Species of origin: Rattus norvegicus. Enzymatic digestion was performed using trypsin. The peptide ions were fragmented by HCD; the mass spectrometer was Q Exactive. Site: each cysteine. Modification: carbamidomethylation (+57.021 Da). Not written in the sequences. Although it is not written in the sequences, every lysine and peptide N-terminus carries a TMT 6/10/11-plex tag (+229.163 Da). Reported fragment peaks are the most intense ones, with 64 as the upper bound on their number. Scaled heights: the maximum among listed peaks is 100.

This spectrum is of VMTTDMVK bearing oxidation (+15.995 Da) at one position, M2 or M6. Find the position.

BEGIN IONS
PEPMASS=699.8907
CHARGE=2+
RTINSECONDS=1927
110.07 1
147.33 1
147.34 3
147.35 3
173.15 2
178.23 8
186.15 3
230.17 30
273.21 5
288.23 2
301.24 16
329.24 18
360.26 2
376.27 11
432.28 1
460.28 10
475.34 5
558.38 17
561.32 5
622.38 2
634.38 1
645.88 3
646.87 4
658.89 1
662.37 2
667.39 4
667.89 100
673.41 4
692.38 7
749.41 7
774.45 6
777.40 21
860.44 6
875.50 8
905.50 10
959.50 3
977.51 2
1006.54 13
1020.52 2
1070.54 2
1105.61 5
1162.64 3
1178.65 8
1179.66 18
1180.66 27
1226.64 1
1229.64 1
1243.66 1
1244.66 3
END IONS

The position is M6, as in VMTTDM(ox)VK. What is seen for b2 at 460.28, b3 at 561.32 and b5 at 777.40 fits M6 and does not fit M2.

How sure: 99%
Peak identities: precursor-CH4SO++ (667.89), tag ion (230.17), b5 (777.40), b1 (329.24), y3-CH4SO (558.38), a1 (301.24), y7-CH4SO (1006.54), y1 (376.27), b2 (460.28), y6-CH4SO (875.50), a5 (749.41), b6-CH4SO (860.44), y5-CH4SO (774.45), y2 (475.34), b3 (561.32), y4-CH4SO (673.41), b7-CH4SO (959.50), y3 (622.38), b4 (662.37), y7 (1070.54), a2 (432.28), a4 (634.38)